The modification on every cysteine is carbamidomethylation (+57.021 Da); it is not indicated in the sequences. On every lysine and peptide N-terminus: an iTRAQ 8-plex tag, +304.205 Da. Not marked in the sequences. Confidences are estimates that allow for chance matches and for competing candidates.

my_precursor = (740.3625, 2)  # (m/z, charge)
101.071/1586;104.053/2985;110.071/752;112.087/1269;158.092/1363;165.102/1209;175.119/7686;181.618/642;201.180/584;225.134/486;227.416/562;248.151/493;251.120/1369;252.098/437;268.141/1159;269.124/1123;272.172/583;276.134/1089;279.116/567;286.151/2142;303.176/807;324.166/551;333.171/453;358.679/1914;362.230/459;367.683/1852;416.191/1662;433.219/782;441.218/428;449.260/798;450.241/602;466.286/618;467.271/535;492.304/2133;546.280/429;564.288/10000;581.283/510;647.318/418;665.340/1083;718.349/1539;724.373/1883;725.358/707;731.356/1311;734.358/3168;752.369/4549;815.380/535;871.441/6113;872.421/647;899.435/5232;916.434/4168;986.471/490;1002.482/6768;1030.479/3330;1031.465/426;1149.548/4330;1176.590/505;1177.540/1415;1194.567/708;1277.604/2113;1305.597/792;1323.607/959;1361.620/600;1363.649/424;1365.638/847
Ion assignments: nothing assigned
Ranked matches: unidentified
Observed mass: 1478.710 Da

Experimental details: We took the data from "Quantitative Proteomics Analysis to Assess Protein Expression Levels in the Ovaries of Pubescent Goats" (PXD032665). The analysed material came from Capra hircus. Experimental condition: strain: Anhui white goat; material: ovary; itraq mix: prepubertal and pubertal ovaries. Proteins were digested with trypsin. Instrument of acquisition: Q Exactive HF.